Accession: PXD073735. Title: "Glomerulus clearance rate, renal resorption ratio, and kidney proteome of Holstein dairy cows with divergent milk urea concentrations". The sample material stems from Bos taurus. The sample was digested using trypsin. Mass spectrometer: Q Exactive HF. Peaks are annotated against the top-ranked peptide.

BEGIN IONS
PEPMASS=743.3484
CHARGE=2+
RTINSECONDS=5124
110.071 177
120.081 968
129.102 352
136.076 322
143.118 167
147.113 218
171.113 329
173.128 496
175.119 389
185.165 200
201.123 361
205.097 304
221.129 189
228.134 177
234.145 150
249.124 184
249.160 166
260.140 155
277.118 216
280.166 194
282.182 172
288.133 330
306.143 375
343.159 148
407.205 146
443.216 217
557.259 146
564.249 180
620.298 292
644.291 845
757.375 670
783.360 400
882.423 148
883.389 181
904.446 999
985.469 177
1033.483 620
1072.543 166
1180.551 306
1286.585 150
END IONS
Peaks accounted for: y1 +R at 175.119 | y3 +HM at 443.216 | y4 +N at 557.259 | y5 +S at 644.291 | y6 +L at 757.375 | y7 +F at 904.446 | y8 +E at 1033.483 | b2 +FG at 205.097 | b3 +T at 306.143 | b10 at 1180.551 | b3-18 at 288.133 | b5-18 at 564.249 | internal LS-28 at 173.128 | internal LS at 201.123 | internal TF-28 at 221.129 | internal TF at 249.124 | internal FE at 277.118 | Imm-H at 110.071 | Imm-F at 120.081
Likeliest peptide: FGTFEFLSNHMR, probability 0.99
PTMs: none
Formula: C68H96N18O18S
Error: -3.2 ppm
Explained intensity: 64%
Protein: Tricarboxylate transport protein, mitochondrial (SLC25A1, P79110)
Residues: 102-113
Species: Bos taurus
Precursor neutral mass: 1484.682 Da
Residues whose order the peaks leave open: F1-G2